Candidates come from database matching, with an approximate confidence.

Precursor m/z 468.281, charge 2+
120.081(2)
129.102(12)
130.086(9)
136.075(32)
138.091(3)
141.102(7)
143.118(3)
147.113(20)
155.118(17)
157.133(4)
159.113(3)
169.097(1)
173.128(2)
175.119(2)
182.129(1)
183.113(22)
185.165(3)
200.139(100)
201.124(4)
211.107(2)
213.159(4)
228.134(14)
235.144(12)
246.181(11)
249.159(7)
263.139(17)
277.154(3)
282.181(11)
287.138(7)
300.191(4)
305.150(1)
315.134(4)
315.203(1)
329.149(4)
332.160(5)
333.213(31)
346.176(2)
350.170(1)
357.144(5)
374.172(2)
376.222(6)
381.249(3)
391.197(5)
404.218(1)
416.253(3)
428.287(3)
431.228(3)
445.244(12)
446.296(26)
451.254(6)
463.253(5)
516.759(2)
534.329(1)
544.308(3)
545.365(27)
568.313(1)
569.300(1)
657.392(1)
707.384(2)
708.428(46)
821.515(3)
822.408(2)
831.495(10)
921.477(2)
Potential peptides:
* NLYVISVK [almost certain, 99%]
Monoisotopic mass: 934.5488 Da | Intensity explained: 78% | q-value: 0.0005 | Order not shown by the fragments: none
Peaks accounted for: y1-H2O = 129.10, y1-NH3 = 130.09, Y immonium = 136.08, y1 = 147.11, int IS-CO = 173.13, int IS-H2O = 183.11, int VI-CO = 185.17, a2 = 200.14, int IS = 201.12, b2-NH3 = 211.11, int VI = 213.16, b2 = 228.13, int YV-CO = 235.14, y2 = 246.18, int LY-CO = 249.16, int YV = 263.14, int LY = 277.15, int VIS-H2O = 282.18, int VIS = 300.19, y3-H2O = 315.20, y3 = 333.21, b3-NH3 = 374.17, int LYV = 376.22, b3 = 391.20, y4-H2O = 428.29, y4 = 446.30, int YVIS = 463.25, y5 = 545.37, y6 = 708.43, y7 = 821.52

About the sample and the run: The origin of the sample is Marchantia polymorpha. Peptides were generated by digestion with trypsin. Data were collected with HCD fragmentation on Orbitrap Exploris 480.